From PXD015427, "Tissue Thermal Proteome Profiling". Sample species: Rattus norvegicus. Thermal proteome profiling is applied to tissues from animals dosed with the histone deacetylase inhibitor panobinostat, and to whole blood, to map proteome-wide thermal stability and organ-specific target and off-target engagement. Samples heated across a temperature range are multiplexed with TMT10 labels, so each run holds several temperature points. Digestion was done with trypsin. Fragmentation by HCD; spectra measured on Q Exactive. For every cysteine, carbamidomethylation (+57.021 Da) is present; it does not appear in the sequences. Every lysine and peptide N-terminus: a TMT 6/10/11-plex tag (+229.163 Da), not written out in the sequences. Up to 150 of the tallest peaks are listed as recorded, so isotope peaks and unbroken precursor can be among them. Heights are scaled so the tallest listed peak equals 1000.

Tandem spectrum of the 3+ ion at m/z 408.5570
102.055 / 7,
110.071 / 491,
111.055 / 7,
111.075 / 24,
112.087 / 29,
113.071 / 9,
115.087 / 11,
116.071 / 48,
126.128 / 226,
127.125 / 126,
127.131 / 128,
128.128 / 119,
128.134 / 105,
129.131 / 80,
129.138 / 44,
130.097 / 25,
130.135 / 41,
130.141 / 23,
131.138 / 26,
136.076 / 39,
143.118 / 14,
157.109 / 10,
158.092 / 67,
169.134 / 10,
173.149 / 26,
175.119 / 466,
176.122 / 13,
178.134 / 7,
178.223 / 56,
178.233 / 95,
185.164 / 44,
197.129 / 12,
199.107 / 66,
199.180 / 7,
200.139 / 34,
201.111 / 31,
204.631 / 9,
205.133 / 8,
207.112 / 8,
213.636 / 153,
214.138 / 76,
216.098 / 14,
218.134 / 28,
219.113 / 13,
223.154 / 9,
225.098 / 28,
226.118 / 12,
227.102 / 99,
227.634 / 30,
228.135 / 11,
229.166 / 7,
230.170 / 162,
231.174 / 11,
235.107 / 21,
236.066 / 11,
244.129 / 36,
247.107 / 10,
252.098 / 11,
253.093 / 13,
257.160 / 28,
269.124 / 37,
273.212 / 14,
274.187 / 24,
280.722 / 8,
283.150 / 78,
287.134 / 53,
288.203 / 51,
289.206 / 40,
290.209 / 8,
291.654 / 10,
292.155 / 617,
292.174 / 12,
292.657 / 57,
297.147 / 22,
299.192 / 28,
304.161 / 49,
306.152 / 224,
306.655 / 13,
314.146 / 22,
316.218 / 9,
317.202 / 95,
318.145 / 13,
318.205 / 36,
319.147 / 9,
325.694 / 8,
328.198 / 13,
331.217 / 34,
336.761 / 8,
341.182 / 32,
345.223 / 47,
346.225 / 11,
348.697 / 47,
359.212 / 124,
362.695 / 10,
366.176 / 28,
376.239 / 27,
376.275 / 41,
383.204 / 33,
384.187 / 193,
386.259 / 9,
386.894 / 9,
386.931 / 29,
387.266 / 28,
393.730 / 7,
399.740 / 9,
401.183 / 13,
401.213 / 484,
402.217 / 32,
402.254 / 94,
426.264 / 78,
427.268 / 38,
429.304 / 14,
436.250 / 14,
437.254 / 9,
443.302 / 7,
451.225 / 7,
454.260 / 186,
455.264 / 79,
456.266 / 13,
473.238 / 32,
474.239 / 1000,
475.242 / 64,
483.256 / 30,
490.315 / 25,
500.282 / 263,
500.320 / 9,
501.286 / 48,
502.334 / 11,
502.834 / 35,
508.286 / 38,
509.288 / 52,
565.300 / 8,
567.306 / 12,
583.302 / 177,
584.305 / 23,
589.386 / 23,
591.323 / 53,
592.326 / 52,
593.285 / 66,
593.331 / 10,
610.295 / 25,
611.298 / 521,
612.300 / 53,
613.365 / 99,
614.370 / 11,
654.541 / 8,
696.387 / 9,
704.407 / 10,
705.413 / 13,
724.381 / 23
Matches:
#1 EDHLVPER (prob. 99%)
Modifications: only the fixed ones | Theoretical neutral mass: 1222.6509 Da | Explained intensity: 65% | Cleavages seen: 7 of 7 | Protein: Inter-alpha-trypsin inhibitor heavy chain H3 (Itih3, Q63416) | Location: 378-385 | Taxon: Rattus norvegicus | Precursor neutral mass: 1222.649 Da
Peak assignments: b2 at 474.239 | b3 at 611.298 | Imm-H at 110.071 | y3 at 401.213 | y1 at 175.119 | y4 at 500.282 | reporter ion at 126.128 | b3++ at 306.152 | y3-NH3 at 384.187 | a3 at 583.302 | whole tag at 230.170 | reporter ion at 127.131 | reporter ion at 127.125 | b1 at 359.212 | reporter ion at 128.128 | reporter ion at 128.134 | y5 at 613.365 | int PE at 227.102 | reporter ion at 129.131 | y1-NH3 at 158.092 | int PE-CO at 199.107 | b3-H2O at 593.285 | b2 M+1 at 475.242 | y2-NH3 at 287.134 | b3 M+1 at 612.300 | y2 at 304.161 | y4 M+1 at 501.286 | reporter ion at 129.138 | reporter ion at 130.135 | a1 at 331.217 | y3-H2O at 383.204 | y3 M+1 at 402.217 | y3++ at 201.111 | y4-NH3 at 483.256 | Imm-R-NH3 at 112.087 | int DH-CO at 225.098 | int DHL at 366.176 | reporter ion at 131.138 | Imm-H M+1 at 111.075 | a3 M+1 at 584.305 | b4 at 724.381 | reporter ion at 130.141 | b3-H2O++ at 297.147 | y1 M+1 at 176.122 | b3++ M+1 at 306.655 | int DH at 253.093 | int VP at 197.129 | whole tag M+1 at 231.174 | y5 M+1 at 614.370 | b4++ at 362.695 | y1-H2O at 157.109 | int VP-CO at 169.134 | a4 at 696.387 | Imm-E at 102.055